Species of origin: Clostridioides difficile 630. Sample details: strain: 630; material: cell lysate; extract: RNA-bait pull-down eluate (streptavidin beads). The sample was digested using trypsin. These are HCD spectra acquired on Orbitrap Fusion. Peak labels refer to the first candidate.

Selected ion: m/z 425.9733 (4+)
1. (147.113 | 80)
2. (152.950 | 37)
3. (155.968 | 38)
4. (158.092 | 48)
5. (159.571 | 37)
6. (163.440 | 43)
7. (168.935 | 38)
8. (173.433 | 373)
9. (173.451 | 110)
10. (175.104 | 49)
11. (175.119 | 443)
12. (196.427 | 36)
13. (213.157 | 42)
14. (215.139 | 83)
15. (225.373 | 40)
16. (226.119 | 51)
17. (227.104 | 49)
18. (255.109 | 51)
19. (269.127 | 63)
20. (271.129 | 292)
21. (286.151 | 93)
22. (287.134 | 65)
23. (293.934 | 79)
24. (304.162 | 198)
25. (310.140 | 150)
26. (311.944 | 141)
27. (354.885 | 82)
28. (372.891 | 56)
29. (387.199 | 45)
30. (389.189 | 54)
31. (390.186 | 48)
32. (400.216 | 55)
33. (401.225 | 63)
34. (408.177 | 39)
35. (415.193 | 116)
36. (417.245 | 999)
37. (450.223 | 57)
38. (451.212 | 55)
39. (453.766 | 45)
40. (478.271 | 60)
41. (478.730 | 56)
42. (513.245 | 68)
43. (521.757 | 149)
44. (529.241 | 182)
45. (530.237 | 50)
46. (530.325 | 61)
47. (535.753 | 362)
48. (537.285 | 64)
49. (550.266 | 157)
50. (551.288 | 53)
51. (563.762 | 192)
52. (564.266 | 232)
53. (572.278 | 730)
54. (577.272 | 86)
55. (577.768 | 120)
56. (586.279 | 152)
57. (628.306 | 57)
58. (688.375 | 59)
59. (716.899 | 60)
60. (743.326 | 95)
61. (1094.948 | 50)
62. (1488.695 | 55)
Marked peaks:
* 175.119 = y1 +R
* 304.162 = y2 +E
* 417.245 = y3 +L
* 530.325 = y4 +I
* 537.285 = y9^2
* 286.151 = b2 +RE
* 415.193 = b3 +E
* 529.241 = b4 +N
* 628.306 = b5 +V
* 743.326 = b6 +D
* 450.223 = b7^2 +R
* 478.730 = b8^2 +G
* 535.753 = b9^2 +N
* 586.279 = b10^2 +T
* 158.092 = y1-NH3
* 287.134 = y2-NH3
* 400.216 = y3-NH3
* 269.127 = b2-NH3
* 577.272 = b10-H2O^2
* 577.768 = b10-NH3^2
* 387.199 = a3
* 215.139 = TI internal
ID: REENVDRGNTILER [0.99]
PTMs: none
Molecular formula: C68H117N25O26
Theoretical neutral mass: 1699.8602 Da
Explained intensity: 46%
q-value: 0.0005
Protein: GTP diphosphokinase (relA, Q183H8)
Position in protein: 482-495
Species: Clostridioides difficile
Neutral mass: 1699.864 Da
Order taken from the database: R1-E2